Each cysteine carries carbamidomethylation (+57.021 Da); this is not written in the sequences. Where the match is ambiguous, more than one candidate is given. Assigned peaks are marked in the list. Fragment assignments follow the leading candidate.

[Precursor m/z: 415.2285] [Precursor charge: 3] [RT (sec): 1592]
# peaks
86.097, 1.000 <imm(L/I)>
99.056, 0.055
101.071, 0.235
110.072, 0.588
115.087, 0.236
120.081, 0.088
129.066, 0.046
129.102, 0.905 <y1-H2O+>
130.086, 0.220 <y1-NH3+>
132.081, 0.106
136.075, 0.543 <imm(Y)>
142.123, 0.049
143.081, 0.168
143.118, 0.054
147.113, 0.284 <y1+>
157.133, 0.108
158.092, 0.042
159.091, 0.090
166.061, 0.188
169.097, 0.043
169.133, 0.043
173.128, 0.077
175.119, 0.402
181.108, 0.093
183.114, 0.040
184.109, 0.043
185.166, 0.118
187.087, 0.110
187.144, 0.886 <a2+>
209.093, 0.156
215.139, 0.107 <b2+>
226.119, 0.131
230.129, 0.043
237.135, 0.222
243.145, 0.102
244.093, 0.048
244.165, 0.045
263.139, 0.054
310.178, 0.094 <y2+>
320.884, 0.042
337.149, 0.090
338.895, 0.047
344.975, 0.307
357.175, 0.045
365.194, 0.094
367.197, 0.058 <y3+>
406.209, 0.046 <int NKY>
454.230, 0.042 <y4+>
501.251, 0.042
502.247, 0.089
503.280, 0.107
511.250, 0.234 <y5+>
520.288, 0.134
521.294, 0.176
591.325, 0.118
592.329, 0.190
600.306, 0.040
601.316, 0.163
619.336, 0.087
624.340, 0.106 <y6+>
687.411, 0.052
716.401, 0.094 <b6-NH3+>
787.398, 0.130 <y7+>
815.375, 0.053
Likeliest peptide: TINKYLGSGYK
Est. probability: 99%
Competing matches: none
Mods: none
Formula: C57H90N14O17
Precursor mass error: +2.3 ppm
Bonds covered: 8 of 10
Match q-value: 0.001
Neutral mass: 1242.664 Da

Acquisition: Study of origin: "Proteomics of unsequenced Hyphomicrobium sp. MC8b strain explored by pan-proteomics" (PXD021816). Sample from Hyphomicrobium sp. MC8b. Digest: trypsin. Instrument: Q Exactive HF.